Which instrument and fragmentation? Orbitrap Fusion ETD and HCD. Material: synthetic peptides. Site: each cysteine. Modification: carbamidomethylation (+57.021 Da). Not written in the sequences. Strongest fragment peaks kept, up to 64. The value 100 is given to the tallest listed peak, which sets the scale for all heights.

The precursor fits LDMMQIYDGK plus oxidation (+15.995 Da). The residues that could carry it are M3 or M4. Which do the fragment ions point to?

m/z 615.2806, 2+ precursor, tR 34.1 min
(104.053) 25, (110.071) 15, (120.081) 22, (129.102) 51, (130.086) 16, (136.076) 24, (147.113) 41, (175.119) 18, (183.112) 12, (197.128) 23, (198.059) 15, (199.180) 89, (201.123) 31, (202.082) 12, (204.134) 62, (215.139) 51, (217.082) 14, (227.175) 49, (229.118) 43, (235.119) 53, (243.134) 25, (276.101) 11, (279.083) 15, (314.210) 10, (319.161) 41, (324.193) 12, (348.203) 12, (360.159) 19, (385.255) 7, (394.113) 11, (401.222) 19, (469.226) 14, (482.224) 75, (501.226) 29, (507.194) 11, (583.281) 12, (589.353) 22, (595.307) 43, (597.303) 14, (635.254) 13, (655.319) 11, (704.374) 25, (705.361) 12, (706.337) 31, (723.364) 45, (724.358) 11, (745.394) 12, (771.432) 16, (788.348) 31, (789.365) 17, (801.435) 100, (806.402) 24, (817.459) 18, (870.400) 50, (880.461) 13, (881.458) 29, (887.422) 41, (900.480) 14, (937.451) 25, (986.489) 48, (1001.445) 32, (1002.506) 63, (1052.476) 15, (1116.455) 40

Take b3 at 360.159 and y7 at 870.400: this evidence fits M4 and not M3. Modified at M4: LDMM(ox)QIYDGK.

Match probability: 0.99
Interpreted peaks: y1 at 147.11; y2 at 204.13; y3 at 319.16; y4 at 482.22; y5 at 595.31; y6 at 723.36; y7 at 870.40; y8 at 1001.45; y8++ at 501.23; b2 at 229.12; b3 at 360.16; b4 at 507.19; b5 at 635.25; y1-H2O at 129.10; y1-NH3 at 130.09; y6-H2O at 705.36; y6-NH3 at 706.34; y7-CH4SO at 806.40; y8-CH4SO at 937.45; y8-CH4SO++ at 469.23; y9-CH4SO at 1052.48; a2 at 201.12; precursor-CH4SO++ at 583.28; int DMM(ox) at 394.11; imm(M) at 104.05; imm(Y) at 136.08; y6 isotope at 724.36